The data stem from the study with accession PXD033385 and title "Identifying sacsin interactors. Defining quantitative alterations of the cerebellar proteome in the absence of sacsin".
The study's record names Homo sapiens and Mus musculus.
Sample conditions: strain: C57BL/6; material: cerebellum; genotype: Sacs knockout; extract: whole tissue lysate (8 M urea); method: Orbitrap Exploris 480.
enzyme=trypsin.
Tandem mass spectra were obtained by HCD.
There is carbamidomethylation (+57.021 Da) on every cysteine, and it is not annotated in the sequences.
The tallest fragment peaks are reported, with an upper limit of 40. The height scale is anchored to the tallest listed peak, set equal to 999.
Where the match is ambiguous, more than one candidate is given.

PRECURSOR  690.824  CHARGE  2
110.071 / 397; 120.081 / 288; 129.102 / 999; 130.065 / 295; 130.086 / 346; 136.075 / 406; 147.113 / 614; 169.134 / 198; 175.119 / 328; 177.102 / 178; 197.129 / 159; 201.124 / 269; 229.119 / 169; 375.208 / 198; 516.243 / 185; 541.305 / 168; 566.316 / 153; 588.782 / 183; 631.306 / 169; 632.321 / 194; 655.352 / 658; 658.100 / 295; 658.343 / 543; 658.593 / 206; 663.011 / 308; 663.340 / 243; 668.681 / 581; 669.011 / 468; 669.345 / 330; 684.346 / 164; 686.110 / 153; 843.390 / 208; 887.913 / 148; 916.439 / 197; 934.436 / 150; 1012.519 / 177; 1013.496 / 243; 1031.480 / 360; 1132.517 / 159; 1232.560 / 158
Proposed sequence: GFYGLHESDLDK (80%); else anything else (20%)
Measured neutral mass: 1379.633 Da
Fragment annotation:
110.071 / 397 "immonium H"; 120.081 / 288 "immonium F"; 129.102 / 999 "y1-H2O"; 130.065 / 295 "?"; 130.086 / 346 "y1-NH3"; 136.075 / 406 "immonium Y"; 147.113 / 614 "y1"; 169.134 / 198 "?"; 175.119 / 328 "?"; 177.102 / 178 "a2"; 197.129 / 159 "?"; 201.124 / 269 "?"; 229.119 / 169 "?"; 375.208 / 198 "?"; 516.243 / 185 "?"; 541.305 / 168 "?"; 566.316 / 153 "?"; 588.782 / 183 "y10 2+"; 631.306 / 169 "?"; 632.321 / 194 "?"; 655.352 / 658 "?"; 658.100 / 295 "?"; 658.343 / 543 "?"; 658.593 / 206 "?"; 663.011 / 308 "?"; 663.340 / 243 "?"; 668.681 / 581 "?"; 669.011 / 468 "?"; 669.345 / 330 "?"; 684.346 / 164 "?"; 686.110 / 153 "?"; 843.390 / 208 "y7"; 887.913 / 148 "?"; 916.439 / 197 "?"; 934.436 / 150 "?"; 1012.519 / 177 "?"; 1013.496 / 243 "y9"; 1031.480 / 360 "?"; 1132.517 / 159 "?"; 1232.560 / 158 "?"